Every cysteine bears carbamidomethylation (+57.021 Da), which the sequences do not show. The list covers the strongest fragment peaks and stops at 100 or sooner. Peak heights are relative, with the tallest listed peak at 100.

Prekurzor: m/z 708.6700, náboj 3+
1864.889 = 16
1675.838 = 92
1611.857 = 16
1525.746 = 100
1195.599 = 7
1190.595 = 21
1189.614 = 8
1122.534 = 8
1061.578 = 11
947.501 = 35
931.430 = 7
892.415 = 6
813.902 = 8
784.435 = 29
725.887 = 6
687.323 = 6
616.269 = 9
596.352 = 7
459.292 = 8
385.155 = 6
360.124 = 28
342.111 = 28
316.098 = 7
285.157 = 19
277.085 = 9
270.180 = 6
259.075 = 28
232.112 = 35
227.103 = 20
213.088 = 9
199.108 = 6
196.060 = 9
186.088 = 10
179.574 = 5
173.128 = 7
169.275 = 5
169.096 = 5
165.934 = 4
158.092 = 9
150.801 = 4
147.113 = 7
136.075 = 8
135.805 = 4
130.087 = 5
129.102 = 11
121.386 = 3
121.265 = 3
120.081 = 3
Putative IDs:
1. EM(+15.99)TAPELM(+15.99)ELYSTHAQLK, probability 90%
Mods: oxidation on M2 and oxidation on M8
Monoisotopic mass: 2122.9915 Da
Precursor mass error: -1.6 ppm
Share of listed intensity explained: 41%
Bonds covered: 8 of 17
Neutral mass: 2122.988 Da
Residues whose order the peaks leave open: E1-M2, T3-A4, P5-M8, E9-L10, S12-T13, A15-L17
Ion assignments:
* 147.11 = y1 +K
* 459.29 = y4 +AQL
* 596.35 = y5 +H
* 784.44 = y7 +ST
* 947.50 = y8 +Y
* 1189.61 = y10 +EL
* 1675.84 = y14
* 277.09 = b2 +EM(+15.99)
* 129.10 = y1-H2O
* 130.09 = y1-NH3
* 213.09 = b2-CH4SO
* 259.08 = b2-H2O
* 360.12 = b3-H2O
* 616.27 = internal-PELM(+15.99)E
* 136.08 = imm. Y

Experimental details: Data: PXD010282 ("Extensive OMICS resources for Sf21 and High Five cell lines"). The study covers Spodoptera frugiperda and Trichoplusia ni. Recorded for this sample: strain: High Five; material: cells; extract: tryptic peptides, high pH reversed-phase prefractionated; method: MaxQuant Andromeda peak list, HCD FTMS. Proteolytic enzyme: trypsin. Charge deconvolution was applied to those fragments whose charge was readable.